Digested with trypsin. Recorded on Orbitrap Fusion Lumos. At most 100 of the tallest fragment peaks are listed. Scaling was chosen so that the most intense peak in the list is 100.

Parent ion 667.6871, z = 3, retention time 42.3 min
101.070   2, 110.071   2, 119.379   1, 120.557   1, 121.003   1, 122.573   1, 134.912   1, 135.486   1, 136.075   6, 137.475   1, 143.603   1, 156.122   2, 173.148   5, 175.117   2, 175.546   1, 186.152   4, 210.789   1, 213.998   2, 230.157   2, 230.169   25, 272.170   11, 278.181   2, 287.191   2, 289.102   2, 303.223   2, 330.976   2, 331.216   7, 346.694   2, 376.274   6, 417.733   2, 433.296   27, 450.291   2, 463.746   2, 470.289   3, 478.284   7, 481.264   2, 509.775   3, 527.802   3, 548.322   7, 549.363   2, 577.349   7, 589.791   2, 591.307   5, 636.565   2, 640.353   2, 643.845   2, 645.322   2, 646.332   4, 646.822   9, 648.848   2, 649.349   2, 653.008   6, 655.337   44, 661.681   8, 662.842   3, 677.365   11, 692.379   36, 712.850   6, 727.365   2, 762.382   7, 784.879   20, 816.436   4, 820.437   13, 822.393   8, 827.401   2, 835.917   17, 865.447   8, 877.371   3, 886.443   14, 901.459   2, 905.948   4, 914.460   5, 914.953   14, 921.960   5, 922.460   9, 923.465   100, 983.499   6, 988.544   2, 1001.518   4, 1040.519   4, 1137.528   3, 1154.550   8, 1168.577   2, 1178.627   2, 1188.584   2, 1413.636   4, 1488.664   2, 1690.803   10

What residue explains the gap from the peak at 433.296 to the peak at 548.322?
The peaks are 115.026 apart, matching aspartate (D) with residue mass 115.027.

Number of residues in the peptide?
A total of 13 residues.

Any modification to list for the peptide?
Yes, namely a TMT 6/10/11-plex tag on the N-terminus and a TMT 6/10/11-plex tag on K13.

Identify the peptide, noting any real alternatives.
- (tmt)-TFVDQYGQREDGK(tmt) (firm)

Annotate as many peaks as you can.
[(655.337, "y9^2+"), (692.379, "b4"), (433.296, "y2"), (230.169, "whole tag"), (784.879, "b11^2+"), (835.917, "y12^2+"), (820.437, "b5"), (677.365, "y4"), (646.822, "y9-17^2+"), (661.681, "parent-18^3+"), (548.322, "y3"), (577.349, "b3"), (478.284, "b2"), (762.382, "y11^2+"), (331.216, "b1"), (983.499, "b6"), (376.274, "y1"), (712.850, "y10^2+"), (136.075, "imm Y"), (591.307, "y8^2+"), (1001.518, "y7-17"), (816.436, "y5-17"), (646.332, "y9-18^2+"), (1040.519, "b7"), (509.775, "y7^2+"), (662.842, "b9^2+"), (549.363, "a3"), (101.070, "imm Q"), (481.264, "y6^2+"), (303.223, "a1"), (827.401, "y12-17^2+"), (1168.577, "b8"), (727.365, "b10^2+"), (450.291, "a2")]

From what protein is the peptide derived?
Calbindin (CALB1, A0ABI7YP69), residues 70 to 82.